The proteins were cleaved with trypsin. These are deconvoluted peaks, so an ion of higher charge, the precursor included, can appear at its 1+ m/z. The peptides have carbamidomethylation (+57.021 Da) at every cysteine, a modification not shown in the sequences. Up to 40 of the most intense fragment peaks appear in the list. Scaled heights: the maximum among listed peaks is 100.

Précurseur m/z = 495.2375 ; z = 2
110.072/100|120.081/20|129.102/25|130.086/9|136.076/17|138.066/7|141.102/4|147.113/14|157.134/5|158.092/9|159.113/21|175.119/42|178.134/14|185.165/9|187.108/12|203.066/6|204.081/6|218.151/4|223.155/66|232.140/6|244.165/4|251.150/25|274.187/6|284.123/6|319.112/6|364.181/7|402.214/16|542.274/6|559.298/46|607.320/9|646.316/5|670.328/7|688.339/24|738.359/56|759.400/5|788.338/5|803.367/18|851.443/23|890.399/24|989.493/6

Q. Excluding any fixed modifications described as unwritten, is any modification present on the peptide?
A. No modification to report.

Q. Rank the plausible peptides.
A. VSDEPTWR
P(correct): 0.99
Could also be: none

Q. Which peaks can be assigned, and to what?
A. y1-NH3 158.092, a2 159.113, y1 175.119, b2 187.108, b3-H2O 284.123, y4-NH3 542.274, y4 559.298, y5-H2O 670.328, y5 688.339, y6 803.367, y7 890.399

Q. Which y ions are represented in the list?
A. y1, y4, y5, y6 and y7.